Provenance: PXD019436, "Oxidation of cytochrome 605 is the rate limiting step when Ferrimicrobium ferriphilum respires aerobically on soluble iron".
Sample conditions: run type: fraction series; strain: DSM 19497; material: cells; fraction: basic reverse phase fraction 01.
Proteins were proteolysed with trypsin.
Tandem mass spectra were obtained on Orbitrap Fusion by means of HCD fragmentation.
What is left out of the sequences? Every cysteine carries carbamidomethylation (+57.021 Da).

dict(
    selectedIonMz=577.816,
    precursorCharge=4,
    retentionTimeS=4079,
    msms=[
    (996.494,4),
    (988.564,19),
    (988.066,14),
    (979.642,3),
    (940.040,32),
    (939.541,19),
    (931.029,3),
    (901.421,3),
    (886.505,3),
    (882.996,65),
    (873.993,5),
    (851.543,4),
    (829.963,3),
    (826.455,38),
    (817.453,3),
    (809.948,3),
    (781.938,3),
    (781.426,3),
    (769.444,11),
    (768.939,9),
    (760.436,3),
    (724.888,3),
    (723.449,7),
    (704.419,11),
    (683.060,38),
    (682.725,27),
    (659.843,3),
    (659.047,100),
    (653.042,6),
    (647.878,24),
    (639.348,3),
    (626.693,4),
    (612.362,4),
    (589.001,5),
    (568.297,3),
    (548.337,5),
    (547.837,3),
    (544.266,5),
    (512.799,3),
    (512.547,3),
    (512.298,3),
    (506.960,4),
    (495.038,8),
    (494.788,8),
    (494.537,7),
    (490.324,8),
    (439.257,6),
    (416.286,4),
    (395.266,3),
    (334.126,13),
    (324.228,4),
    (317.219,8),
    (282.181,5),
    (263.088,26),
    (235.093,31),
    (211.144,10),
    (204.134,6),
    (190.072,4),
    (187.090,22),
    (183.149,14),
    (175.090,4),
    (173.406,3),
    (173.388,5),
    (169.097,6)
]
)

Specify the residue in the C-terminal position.
Lysine, symbol K.

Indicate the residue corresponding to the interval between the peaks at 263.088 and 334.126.
A residue mass of 71.037, that of alanine (A), matches the observed gap of 71.038.

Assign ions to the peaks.
169.097 [AP internal], 183.149 [PI-CO internal], 204.134 [y2], 211.144 [PI internal], 235.093 [a2], 263.088 [b2], 282.181 [API internal], 317.219 [y3], 324.228 [PIL internal], 334.126 [b3], 395.266 [APIL internal], 416.286 [y4], 439.257 [PILD internal], 490.324 [y9²⁺], 494.537 [y18⁴⁺], 494.788 [y18⁴⁺ 13C], 495.038 [y18⁴⁺ 13C2], 512.298 [y19⁴⁺], 512.547 [y19⁴⁺ 13C], 512.799 [y19⁴⁺ 13C2], 544.266 [b5], 547.837 [y10²⁺], 568.297 [PILDE internal], 589.001 [y16³⁺], 612.362 [y11²⁺], 626.693 [y17³⁺], 647.878 [y12²⁺], 659.047 [y18³⁺], 682.725 [y19³⁺], 683.060 [y19³⁺ 13C], 704.419 [y13²⁺], 723.449 [y7], 768.939 [y14²⁺], 769.444 [y14²⁺ 13C], 817.453 [y15-H2O²⁺], 826.455 [y15²⁺], 851.543 [y8], 873.993 [y16-H2O²⁺], 882.996 [y16²⁺], 901.421 [b8], 931.029 [y17-NH3²⁺], 939.541 [y17²⁺], 940.040 [y17²⁺ 13C], 979.642 [y9], 988.066 [y18²⁺], 988.564 [y18²⁺ 13C], 996.494 [b9-H2O]

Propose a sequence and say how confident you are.
#1 MMAPILDEIAEDKKGHLVIGK [near certain]